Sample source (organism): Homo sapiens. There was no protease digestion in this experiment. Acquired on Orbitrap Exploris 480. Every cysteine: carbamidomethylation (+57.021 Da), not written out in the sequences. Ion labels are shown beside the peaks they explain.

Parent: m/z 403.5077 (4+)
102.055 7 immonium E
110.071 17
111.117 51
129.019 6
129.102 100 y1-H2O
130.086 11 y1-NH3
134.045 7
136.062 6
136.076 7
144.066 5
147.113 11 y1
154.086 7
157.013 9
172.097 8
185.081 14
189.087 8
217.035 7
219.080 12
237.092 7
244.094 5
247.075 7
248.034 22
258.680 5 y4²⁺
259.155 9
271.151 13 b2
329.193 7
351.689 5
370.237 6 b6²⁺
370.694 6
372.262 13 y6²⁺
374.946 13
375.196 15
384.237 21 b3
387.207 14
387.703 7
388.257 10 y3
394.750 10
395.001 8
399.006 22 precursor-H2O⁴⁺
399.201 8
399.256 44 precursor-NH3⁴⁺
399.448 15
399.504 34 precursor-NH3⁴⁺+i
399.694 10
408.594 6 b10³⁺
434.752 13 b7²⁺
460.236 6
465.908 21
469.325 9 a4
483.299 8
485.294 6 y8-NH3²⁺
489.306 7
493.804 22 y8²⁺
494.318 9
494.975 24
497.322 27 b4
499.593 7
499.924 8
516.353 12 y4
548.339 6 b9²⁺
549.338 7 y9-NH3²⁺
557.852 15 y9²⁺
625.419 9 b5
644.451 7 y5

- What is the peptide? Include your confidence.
  1) NRIIKNEVKKLQK (confidence 0.99)

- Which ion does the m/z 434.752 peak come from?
  That's b7²⁺ at m/z 434.752, in other words the first 7 residues (NRIIKNE), charge 2+.